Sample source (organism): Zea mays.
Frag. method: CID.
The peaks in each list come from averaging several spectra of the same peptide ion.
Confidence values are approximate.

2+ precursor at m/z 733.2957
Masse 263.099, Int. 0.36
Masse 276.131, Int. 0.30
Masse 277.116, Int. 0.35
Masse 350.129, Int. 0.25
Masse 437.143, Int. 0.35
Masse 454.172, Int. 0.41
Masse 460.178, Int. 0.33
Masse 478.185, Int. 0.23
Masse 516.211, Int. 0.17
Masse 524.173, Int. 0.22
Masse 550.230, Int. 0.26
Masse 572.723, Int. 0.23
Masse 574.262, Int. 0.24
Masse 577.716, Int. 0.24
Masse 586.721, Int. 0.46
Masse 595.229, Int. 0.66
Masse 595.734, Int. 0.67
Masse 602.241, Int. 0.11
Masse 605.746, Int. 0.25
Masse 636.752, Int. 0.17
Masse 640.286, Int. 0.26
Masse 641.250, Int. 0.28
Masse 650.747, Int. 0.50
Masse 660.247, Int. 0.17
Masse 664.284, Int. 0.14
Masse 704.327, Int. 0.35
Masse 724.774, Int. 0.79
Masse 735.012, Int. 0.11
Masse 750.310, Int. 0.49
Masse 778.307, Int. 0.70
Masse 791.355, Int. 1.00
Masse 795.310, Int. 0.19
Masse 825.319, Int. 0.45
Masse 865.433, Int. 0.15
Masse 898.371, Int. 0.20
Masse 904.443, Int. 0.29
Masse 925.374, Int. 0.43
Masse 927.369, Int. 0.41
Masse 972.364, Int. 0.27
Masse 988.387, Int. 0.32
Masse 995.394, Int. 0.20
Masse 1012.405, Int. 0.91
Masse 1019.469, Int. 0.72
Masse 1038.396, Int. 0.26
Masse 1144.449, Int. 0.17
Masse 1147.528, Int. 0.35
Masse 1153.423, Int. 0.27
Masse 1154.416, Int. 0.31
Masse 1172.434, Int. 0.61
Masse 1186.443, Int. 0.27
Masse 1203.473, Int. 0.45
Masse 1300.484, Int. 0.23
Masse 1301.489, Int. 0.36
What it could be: {"FDSQYHFSC(+57.02)QF": "very strong"}
Formula: C67H84N16O20S | Explained intensity: 59% | Order taken from the database: F1-D2
Matched peaks: b2 (263.099), y2-H2O (276.131), y2-NH3 (277.116), b3 (350.129), y3-NH3 (437.143), y3 (454.172), b4-H2O (460.178), b4 (478.185), internal-SQYH (516.211), y4-NH3 (524.173), b9-H2O(2+) (577.716), b9(2+) (586.721), y9(2+) (602.241), b5 (641.250), b10(2+) (650.747), p-NH3(2+) (724.774), a6 (750.310), b6 (778.307), y6 (825.319), b7 (925.374), y7 (988.387), b8 (1012.405), a9 (1144.449), b9-H2O (1154.416), b9 (1172.434), y9-NH3 (1186.443), y9 (1203.473), b10 (1300.484), y10-NH3 (1301.489)